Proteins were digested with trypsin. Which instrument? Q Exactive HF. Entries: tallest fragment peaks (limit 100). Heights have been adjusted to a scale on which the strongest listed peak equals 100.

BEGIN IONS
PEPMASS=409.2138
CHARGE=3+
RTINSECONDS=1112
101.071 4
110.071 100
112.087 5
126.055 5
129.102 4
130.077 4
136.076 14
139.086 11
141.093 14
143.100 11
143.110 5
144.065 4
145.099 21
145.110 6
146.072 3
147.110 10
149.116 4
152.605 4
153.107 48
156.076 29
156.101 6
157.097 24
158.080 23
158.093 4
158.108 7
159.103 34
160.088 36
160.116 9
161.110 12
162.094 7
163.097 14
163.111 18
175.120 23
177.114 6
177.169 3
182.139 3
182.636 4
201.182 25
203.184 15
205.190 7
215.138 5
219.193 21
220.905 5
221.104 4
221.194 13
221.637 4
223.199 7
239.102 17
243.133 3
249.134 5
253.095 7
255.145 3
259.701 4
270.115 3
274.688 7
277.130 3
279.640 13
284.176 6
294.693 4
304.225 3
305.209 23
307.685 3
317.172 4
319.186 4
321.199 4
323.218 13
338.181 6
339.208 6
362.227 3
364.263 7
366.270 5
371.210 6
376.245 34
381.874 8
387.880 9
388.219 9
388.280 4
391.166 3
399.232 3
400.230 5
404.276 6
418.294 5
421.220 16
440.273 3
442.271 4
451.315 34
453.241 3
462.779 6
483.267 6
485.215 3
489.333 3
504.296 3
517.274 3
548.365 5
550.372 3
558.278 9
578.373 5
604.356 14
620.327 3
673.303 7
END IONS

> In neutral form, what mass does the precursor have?
Mass (neutral) 1224.620 Da, computed as (m/z − 1.00728) × 3.

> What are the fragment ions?
175.120 [y1+] | 338.181 [y2+] | 485.215 [y3+] | 376.245 [b1+] | 489.333 [b2+] | 604.356 [b3+] | 371.210 [b4++] | 158.093 [y1-NH3+] | 421.220 [y3-CH4SO+] | 558.278 [y4-CH4SO+] | 673.303 [y5-CH4SO+] | 387.880 [prec-CH4SO+++] | 110.071 [Imm-H] | 112.087 [Imm-R-NH3] | 136.076 [Imm-Y] | 305.209 [cleaved tag]

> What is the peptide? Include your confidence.
[+304.2054]-AIDHM[+15.9949]YR (prob. 0.98)

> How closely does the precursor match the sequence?
Taking 409.2149 as the calculated m/z, the error equals -2.6 ppm.